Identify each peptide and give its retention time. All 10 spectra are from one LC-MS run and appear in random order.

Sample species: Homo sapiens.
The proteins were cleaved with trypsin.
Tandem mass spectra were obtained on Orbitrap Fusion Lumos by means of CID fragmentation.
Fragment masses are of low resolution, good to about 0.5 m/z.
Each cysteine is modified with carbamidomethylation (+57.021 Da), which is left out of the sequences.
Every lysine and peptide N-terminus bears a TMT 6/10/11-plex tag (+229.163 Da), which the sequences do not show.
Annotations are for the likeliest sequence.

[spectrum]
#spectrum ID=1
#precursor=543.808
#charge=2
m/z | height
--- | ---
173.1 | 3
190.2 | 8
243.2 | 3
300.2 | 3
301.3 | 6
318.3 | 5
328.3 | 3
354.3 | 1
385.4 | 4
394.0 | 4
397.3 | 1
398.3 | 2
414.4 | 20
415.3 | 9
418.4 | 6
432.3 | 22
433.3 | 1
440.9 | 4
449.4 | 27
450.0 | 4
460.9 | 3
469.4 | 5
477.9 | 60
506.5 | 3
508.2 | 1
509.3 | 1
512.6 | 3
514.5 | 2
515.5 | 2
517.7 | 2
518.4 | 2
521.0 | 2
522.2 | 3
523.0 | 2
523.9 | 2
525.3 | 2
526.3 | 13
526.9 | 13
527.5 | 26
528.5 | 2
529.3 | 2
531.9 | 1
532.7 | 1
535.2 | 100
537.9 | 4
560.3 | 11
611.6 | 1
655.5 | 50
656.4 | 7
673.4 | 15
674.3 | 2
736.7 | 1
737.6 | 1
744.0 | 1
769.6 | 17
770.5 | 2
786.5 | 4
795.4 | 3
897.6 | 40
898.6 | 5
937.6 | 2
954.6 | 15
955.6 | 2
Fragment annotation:
y2+ +GN	190.2
y3+ +Q	318.3
y4+ +N	432.3
y5+ +Q	560.3
y6+ +L	673.4
y7+ +I	786.5
b1+ +A	301.3
b2+ +I	414.4
b3+ +L	527.5
b4+ +Q	655.5
b5+ +N	769.6
b6+ +Q	897.6
b7+ +G	954.6
y2-NH3+	173.1
y3-H2O+	300.2
b7-NH3+	937.6
p-H2O++	535.2
y4+ iso1	433.3
b3+ iso1	528.5
y6+ iso1	674.3
b5+ iso1	770.5
b6+ iso1	898.6
b7+ iso1	955.6
Ranking: {"AILQNQGN": "99%"}
RT (min): 49.4

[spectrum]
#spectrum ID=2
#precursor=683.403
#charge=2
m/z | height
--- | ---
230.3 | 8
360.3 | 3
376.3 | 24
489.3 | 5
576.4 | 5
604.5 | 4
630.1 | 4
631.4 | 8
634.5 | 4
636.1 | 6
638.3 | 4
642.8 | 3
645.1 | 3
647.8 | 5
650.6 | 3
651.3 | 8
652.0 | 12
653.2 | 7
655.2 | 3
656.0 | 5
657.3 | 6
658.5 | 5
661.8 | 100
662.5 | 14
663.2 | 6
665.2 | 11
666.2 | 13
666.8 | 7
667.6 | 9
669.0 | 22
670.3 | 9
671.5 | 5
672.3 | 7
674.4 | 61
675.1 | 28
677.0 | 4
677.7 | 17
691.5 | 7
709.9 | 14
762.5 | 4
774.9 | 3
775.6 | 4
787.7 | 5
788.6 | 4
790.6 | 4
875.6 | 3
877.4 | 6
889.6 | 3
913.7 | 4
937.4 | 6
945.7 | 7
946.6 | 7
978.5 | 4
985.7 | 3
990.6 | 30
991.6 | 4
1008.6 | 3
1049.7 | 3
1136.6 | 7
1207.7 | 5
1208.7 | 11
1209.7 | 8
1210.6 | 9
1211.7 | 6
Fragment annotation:
y1+ +K	376.3
y3+ +LD	604.5
y4+ +S	691.5
y5+ +V	790.6
y6+ +S	877.4
y7+ +T	978.5
y8+ +A	1049.7
b3+ +SAT	489.3
b4+ +S	576.4
b6+ +VS	762.5
b7+ +L	875.6
b8+ +D	990.6
b5-H2O+	657.3
a2+	360.3
p-H2O++	674.4
b8+ iso1	991.6
Ranking: {"SATSVSLDK": "99%"}
RT (min): 65.1

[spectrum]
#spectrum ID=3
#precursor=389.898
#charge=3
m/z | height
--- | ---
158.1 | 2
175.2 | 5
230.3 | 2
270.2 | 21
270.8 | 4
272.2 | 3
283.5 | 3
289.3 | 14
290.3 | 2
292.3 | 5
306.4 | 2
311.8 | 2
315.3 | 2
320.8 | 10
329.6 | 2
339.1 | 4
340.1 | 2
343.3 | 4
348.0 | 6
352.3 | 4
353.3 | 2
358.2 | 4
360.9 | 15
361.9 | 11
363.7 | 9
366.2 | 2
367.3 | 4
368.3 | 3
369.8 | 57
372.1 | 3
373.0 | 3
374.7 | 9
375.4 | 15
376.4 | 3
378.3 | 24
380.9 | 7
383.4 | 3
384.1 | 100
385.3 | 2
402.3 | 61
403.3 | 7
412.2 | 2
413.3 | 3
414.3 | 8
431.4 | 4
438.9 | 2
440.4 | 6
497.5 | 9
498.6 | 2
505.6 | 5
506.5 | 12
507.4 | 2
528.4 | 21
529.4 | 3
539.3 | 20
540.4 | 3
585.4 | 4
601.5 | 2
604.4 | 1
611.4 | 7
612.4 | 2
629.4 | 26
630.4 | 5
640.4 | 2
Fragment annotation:
y1+ +R	175.2
y2+ +N	289.3
y3+ +L	402.3
y4+ +H	539.3
y4++	270.2
y5+ +T	640.4
y5++	320.8
y7++ +AN	413.3
b1+ +I	343.3
b2+ +A	414.3
b3+ +N	528.4
b4+ +T	629.4
b7++ +HLN	497.5
y2-NH3+	272.2
b4-H2O+	611.4
b5-H2O++	374.7
y3+ iso1	403.3
b3+ iso1	529.4
y4+ iso1	540.4
b4+ iso1	630.4
Ranking: {"IANTHLNR": "99%"}
RT (min): 36.1

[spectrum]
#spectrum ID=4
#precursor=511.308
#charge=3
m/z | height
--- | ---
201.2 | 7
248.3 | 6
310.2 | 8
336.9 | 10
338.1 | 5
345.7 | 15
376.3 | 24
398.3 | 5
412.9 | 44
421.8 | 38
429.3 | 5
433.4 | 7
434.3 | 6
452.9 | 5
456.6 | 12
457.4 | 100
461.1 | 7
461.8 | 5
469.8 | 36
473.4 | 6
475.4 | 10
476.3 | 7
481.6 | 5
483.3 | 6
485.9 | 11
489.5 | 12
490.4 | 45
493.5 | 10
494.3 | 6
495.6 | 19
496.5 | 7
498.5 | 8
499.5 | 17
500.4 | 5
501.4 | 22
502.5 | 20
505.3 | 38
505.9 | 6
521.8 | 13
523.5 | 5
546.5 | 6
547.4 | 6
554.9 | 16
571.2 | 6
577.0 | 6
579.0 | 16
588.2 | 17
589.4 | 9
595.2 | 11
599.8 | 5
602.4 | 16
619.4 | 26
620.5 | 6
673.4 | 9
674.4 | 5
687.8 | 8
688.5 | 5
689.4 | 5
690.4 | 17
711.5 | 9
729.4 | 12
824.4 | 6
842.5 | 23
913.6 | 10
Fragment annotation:
y1+ +K	376.3
y2+ +N	490.4
y3+ +E	619.4
y3++	310.2
y4+ +A	690.4
y4++	345.7
b5+	729.4
b6+ +I	842.5
b6++	421.8
b7+ +A	913.6
b7++	457.4
b8++ +E	521.8
b9++ +N	579.0
y4-NH3+	673.4
b5-H2O+	711.5
b6-H2O++	412.9
y9++ or y3-NH3+	602.4
p-H2O+++	505.3
y3+ iso1	620.5
y4-NH3+ iso1	674.4
Ranking: {"VLEASIAENK": "99%"}
RT (min): 93.6

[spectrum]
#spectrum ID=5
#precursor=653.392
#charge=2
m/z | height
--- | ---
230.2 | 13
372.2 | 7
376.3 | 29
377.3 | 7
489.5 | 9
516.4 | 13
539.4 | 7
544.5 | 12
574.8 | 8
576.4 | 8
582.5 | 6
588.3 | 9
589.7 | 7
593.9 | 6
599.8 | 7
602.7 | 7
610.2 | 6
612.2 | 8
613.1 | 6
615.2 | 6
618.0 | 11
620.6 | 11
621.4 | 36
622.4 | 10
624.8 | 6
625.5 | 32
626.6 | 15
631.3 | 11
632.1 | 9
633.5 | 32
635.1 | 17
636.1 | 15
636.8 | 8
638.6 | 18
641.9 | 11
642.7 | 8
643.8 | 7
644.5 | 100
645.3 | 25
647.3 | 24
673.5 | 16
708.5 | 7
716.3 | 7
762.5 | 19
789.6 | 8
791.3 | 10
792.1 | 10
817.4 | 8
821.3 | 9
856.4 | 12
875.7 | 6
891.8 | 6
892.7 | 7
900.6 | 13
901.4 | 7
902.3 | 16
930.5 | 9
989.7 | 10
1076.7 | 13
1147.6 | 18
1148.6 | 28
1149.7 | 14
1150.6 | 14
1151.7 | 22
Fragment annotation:
y1+ +K	376.3
y2+ +L	489.5
y3+ +S	576.4
y4+ +G	633.5
y5+ +E	762.5
y6+ +L	875.7
y7+ +N	989.7
b3+ +SNL	544.5
b4+ +E	673.5
b6+ +GS	817.4
b7+ +L	930.5
a3+	516.4
a6+	789.6
p-H2O++	644.5
y1+ iso1	377.3
Ranking: {"SNLEGSLK": "99%"}
RT (min): 69.7

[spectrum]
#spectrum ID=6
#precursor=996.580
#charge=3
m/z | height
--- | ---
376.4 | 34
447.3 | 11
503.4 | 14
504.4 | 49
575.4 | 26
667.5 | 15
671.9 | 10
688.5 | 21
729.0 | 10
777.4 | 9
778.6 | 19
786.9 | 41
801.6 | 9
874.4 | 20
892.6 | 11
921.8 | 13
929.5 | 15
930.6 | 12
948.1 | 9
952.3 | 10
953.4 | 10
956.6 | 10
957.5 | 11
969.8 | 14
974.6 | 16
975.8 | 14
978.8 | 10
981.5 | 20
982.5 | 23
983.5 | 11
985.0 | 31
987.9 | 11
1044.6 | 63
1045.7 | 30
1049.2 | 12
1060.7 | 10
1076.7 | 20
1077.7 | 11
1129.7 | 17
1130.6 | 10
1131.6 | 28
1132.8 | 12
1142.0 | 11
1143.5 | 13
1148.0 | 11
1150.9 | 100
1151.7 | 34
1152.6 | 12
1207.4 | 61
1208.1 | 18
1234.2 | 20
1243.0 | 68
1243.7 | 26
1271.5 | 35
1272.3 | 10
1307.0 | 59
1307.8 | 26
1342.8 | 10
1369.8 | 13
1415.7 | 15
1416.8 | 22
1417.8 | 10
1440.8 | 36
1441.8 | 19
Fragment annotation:
y1+ +K	376.4
y2+ +A	447.3
y3+ +G	504.4
y4+ +A	575.4
y5+ +L	688.5
y6+ +L	801.6
y8+ +M[Oxidation]Q	1076.7
b6+	874.4
b8+ +GI	1044.6
b9+ +S	1131.6
b12+ +PIV	1440.8
b17++	956.6
b20++ +M[Oxidation]QL	1150.9
b21++ +L	1207.4
b22++ +A	1243.0
b23++ +G	1271.5
b24++ +A	1307.0
b8+ iso1	1045.7
y8+ iso1	1077.7
b9+ iso1	1132.8
b12+ iso1	1441.8
Ranking: {"GTLMELGISPIVTSGLIM[Oxidation]QLLAGAK": "95%"}
RT (min): 164.3

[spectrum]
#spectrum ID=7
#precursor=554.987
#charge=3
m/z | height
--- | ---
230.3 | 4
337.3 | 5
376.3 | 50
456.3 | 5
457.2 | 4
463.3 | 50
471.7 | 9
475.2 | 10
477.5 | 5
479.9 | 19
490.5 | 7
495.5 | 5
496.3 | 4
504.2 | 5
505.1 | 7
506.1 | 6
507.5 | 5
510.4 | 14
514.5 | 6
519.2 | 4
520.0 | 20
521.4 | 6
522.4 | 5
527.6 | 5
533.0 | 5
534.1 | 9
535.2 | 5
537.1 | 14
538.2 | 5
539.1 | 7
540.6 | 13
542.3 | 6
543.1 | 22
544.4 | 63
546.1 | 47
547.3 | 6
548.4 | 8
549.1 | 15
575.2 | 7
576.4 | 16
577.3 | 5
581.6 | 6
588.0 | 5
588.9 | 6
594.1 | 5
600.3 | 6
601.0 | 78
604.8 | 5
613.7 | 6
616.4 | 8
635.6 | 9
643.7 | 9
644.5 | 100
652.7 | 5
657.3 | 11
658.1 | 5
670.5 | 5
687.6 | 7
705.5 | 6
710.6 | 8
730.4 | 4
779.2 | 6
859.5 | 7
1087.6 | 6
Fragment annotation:
y1+ +K	376.3
y2+ +S	463.3
y3+ +I	576.4
y4+ +E	705.5
b4+	730.4
b5+ +E	859.5
b6++ +V	479.9
b7+ +E	1087.6
b7++	544.4
b8++ +I	601.0
b9++ +S	644.5
b3-NH3+	600.3
b9-H2O++	635.6
p-H2O+++	549.1
y3+ iso1	577.3
Ranking: {"QQMIEVEISK": "99%"}
RT (min): 104.1

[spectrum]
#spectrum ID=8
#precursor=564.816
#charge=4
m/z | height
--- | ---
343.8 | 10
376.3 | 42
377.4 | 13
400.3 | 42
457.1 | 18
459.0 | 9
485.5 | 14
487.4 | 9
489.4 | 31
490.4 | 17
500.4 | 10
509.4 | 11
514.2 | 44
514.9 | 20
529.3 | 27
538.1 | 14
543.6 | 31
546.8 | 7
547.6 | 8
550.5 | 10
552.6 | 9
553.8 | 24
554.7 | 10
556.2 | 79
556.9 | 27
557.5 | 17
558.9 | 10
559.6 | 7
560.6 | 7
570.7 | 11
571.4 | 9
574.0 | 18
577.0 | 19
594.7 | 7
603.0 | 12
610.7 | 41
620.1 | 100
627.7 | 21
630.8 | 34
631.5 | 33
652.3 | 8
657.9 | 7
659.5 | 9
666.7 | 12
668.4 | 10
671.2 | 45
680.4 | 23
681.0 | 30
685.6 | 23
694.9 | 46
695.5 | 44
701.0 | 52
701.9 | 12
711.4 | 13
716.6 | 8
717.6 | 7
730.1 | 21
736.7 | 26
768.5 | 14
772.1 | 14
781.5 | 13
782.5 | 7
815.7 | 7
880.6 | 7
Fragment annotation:
y3+ +PQR	400.3
y4+ +E	529.3
y5+ +R	685.6
y10++	556.2
y12++ +TE	671.2
y13++ +M	736.7
y14++ +A	772.1
y15++ +S	815.7
b3+ +RLQ	627.7
b6++ +SAM	459.0
b8++ +TE	574.0
b10++ +GG	630.8
b12++ +VV	730.1
b16+++	652.3
b17+++ +Q	694.9
y7-NH3+	880.6
Ranking: {"RLQSAMTEGGVVLREPQR": "99%"}
RT (min): 83.9

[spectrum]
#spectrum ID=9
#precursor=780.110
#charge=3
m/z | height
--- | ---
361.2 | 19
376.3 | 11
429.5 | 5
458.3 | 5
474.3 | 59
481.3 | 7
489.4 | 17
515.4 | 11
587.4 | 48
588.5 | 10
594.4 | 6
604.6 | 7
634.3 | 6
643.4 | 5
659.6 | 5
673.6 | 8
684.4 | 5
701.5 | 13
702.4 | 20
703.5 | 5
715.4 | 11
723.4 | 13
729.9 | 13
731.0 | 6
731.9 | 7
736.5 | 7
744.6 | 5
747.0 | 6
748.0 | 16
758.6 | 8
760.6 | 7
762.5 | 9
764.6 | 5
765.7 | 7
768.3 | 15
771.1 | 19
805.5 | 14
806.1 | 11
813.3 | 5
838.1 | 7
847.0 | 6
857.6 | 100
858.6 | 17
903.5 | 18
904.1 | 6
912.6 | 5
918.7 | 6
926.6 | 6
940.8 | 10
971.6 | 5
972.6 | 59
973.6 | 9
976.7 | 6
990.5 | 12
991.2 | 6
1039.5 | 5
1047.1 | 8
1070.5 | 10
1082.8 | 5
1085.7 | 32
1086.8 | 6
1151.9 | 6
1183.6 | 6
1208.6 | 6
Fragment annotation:
y4+	458.3
y5+ +G	515.4
y8+ +ETL	858.6
y9+ +L	971.6
b2+ +ED	474.3
b3+ +L	587.4
b4+ +Q	715.4
b10++	684.4
b12++ +LE	805.5
b14++ +TL	912.6
b18++	1082.8
b11-H2O++	731.9
b13-H2O++	847.0
b14-H2O++	903.5
y18++ or b16++	990.5
b3+ iso1	588.5
Ranking: {"EDLQPVQIQSLETLGVLAR": "99%"}
RT (min): 141.5

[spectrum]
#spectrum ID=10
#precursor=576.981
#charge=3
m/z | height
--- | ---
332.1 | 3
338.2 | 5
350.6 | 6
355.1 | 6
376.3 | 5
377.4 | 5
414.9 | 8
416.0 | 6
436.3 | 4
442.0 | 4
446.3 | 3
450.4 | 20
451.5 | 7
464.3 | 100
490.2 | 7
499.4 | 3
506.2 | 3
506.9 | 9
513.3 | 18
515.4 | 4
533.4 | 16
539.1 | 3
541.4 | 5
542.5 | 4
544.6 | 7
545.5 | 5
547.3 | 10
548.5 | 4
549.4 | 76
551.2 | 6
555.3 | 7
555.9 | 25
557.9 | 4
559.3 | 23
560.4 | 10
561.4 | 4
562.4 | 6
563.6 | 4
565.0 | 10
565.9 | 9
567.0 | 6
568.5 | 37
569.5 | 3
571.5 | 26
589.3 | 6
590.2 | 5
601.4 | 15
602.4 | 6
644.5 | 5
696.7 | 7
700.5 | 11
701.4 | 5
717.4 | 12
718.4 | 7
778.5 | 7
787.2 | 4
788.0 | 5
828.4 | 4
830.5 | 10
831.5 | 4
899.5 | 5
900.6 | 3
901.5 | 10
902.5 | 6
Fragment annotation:
y2+ +YR	338.2
y4+ +NH	589.3
y5+ +Q	717.4
y6+ +L	830.5
y7+ +A	901.5
y8++ +Q	515.4
y9++ +V	565.0
b4+	601.4
b5+ +V	700.5
b6++ +Q	414.9
b7+ +A	899.5
b7++	450.4
b8++ +L	506.9
b4+ iso1	602.4
b5+ iso1	701.4
y5+ iso1	718.4
y6+ iso1	831.5
b7+ iso1	900.6
y7+ iso1	902.5
Ranking: {"VSGQVQALQNHYR": "99%"}
RT (min): 72.0